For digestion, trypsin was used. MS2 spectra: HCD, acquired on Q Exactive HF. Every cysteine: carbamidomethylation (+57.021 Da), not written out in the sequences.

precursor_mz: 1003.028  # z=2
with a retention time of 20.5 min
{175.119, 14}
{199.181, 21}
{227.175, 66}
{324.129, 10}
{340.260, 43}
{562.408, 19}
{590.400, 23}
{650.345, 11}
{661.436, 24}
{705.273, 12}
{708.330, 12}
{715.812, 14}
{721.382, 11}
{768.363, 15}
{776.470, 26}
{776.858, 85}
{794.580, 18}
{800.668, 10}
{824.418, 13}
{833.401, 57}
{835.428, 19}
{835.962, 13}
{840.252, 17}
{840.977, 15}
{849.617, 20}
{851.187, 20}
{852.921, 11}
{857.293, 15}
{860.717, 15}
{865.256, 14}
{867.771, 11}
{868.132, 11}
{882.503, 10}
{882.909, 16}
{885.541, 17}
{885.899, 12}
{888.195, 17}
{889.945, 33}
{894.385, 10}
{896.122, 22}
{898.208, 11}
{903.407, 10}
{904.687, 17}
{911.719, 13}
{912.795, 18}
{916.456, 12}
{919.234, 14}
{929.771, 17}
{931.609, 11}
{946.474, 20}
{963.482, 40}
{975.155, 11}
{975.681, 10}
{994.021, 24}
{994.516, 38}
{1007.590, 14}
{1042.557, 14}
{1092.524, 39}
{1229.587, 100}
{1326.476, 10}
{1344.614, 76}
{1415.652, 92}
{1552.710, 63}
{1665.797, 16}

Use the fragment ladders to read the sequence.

Neutral precursor mass: 2004.041 Da, from m/z 1003.028 at charge 2+.

Here is the y series, read from the C-terminus and starting from water plus a proton (19.018):
y1 175.119: +156.101 = R
y? 650.345: +475.226 = a gap that this step does not resolve
y? 721.382: +71.037 = A
y? 835.428: +114.046 = N
y? 963.482: +128.054 = Q
y? 1092.524: +129.042 = E
y? 1229.587: +137.063 = H
y? 1344.614: +115.027 = D
y? 1415.652: +71.038 = A
y? 1552.710: +137.058 = H
y? 1665.797: +113.087 = L/I
Remainder from the last y ion to MH+: 339.25 = a gap that this step does not resolve

b ions: N-terminus first, starting mass one proton (1.007):
b2 227.175: +226.168 = possibly L/I + L/I
b3 340.260: +113.085 = L/I
b5 590.400: +250.140 = tentatively H + L/I, order unknown
b6 661.436: +71.036 = A
b7 776.470: +115.034 = D
b9 1042.557: +266.087 = tentatively E + H, order unknown

Combined: [226.168]LLHADHEQNA[475.226]R. These steps give only the mass of each gap. L = Leu or Ile.

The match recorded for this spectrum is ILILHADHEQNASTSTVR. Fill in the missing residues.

IL accounts for the 226.168 gap (calc. 226.168).
STSTV accounts for the 475.226 gap (calc. 475.228).
Its calculated mass is 2004.039 Da, and the precursor gives 2004.041.

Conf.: 99%
What each peak is: y1 175.12 | y6 650.35 | y7 721.38 | y8 835.43 | y9 963.48 | y10 1092.52 | y11 1229.59 | y12 1344.61 | y13 1415.65 | y13(2+) 708.33 | y14 1552.71 | y14(2+) 776.86 | y15 1665.80 | y15(2+) 833.40 | y16(2+) 889.95 | y17(2+) 946.47 | b2 227.18 | b3 340.26 | b5 590.40 | b6 661.44 | b7 776.47 | b9 1042.56 | a2 199.18 | a5 562.41 | precursor-H2O(2+) 994.02 | precursor-NH3(2+) 994.52 | internal HAD 324.13